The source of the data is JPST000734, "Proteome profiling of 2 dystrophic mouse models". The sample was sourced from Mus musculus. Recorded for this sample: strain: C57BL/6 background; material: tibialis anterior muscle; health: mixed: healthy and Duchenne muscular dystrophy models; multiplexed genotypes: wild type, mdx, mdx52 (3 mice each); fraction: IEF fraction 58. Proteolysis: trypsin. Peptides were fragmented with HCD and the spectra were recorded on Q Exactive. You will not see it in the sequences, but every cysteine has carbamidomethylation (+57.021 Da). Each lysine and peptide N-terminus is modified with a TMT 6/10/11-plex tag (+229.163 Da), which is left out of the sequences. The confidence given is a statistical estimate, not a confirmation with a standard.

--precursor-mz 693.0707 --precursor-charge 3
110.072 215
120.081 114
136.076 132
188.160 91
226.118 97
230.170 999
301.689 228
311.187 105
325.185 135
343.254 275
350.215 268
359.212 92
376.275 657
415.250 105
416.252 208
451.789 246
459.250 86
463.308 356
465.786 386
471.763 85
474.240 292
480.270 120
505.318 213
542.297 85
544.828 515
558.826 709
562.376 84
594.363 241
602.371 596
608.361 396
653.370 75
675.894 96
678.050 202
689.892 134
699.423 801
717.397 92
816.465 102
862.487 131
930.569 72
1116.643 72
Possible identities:
  EDKVWVYPPEK [very high, 99%]
Modifications: only the fixed ones
Mass error: +1.9 ppm
Explained intensity: 64%
Measured neutral mass: 2076.190 Da
Residues whose order the peaks leave open: none
Identified fragments: 376.28 = y1; 505.32 = y2; 602.37 = y3; 301.69 = y3++; 699.42 = y4; 350.22 = y4++; 862.49 = y5; 359.21 = b1; 474.24 = b2; 416.25 = b3++; 930.57 = b4; 465.79 = b4++; 1116.64 = b5; 558.83 = b5++; 608.36 = b6++; 689.89 = b7++; 136.08 = imm Y; 230.17 = whole tag